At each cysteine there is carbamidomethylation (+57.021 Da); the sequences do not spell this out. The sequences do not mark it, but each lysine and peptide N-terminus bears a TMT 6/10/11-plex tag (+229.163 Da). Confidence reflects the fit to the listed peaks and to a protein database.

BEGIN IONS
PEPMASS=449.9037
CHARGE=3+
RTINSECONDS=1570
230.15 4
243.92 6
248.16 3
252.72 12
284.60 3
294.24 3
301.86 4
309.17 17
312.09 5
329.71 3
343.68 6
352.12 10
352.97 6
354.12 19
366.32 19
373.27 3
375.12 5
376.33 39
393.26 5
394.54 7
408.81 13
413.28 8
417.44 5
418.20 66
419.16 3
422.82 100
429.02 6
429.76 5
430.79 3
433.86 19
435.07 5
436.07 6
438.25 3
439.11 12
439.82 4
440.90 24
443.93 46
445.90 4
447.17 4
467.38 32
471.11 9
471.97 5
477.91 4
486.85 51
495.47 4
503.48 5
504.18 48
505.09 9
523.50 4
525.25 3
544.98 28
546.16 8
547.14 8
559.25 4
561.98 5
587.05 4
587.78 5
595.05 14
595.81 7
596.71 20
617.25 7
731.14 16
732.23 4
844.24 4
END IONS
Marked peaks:
* 504.18 = y4
* 252.72 = y4^2+
* 617.25 = y5 +I
* 309.17 = y5^2+
* 731.14 = b5
* 366.32 = b5^2+
* 422.82 = b6^2+ +I
* 418.20 = a2
* 443.93 = p-18^3+
* 505.09 = y4 iso1
Putative IDs: {"ESGLDIDDVR": "75%"}
Observed mass: 1346.689 Da

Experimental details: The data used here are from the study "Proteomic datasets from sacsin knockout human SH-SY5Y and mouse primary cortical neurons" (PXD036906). The specimen is from Mus musculus. Protein digestion was performed with trypsin. MS2 fragmentation method: CID. MS2 resolution: low (0.5 m/z tolerance).